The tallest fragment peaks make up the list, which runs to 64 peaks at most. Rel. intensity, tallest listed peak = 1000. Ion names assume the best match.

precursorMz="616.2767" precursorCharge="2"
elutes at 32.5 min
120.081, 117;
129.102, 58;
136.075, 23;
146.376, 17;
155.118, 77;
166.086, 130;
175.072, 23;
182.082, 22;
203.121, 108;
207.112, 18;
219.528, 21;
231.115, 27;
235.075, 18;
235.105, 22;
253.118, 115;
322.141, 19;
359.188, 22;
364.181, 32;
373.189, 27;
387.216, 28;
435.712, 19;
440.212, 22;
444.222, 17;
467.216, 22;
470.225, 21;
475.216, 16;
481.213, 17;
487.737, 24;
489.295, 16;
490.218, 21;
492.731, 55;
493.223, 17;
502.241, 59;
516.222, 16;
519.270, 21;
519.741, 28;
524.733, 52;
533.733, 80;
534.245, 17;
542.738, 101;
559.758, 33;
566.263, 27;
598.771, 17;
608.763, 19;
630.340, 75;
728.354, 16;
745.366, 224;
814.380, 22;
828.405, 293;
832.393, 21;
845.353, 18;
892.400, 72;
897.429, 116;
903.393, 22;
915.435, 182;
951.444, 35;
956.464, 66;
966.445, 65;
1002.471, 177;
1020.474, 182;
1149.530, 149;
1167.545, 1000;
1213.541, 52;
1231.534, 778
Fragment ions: y1+ 166.086; y2+ 253.118; b2+ 231.115; b3+ 387.216; b4+ 502.241; b5+ 630.340; b6+ 745.366; b6++ 373.189; b7+ 892.400; b8++ 490.218; b9++ 533.733; y2-H2O+ 235.105; y3-H2O+ 322.141; b6-H2O++ 364.181; b7-CH4SO+ 828.405; b8-CH4SO+ 915.435; b8-H2O++ 481.213; b9-CH4SO+ 1002.471; b9-H2O++ 524.733; a2+ 203.121; prec+ 1231.534; Imm-F 120.081
Leading candidate: VMRDKDM[Oxidation]SSF
Posterior probability: 99%
Formula: C50H82N14O18S2 | Monoisotopic mass: 1230.5373 Da | Precursor error: +1.3 ppm | Intensity explained: 51% | Bonds covered: 8 of 9 | From protein: Protein prune homolog 2 (PRUNE2, Q8WUY3) | Protein positions: 1223-1232 | Species: Homo sapiens | Observed mass: 1230.539 Da

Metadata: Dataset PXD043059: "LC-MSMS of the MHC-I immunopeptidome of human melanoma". The biological material was derived from Homo sapiens. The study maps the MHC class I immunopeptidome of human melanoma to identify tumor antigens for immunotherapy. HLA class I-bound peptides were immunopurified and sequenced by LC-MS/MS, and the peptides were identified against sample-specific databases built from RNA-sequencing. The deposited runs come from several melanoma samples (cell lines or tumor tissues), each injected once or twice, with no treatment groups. The sample: extract: MHC class I immunoprecipitated peptides. Peptides analyzed as is, no protease digest. Instrument of acquisition: orbitrap.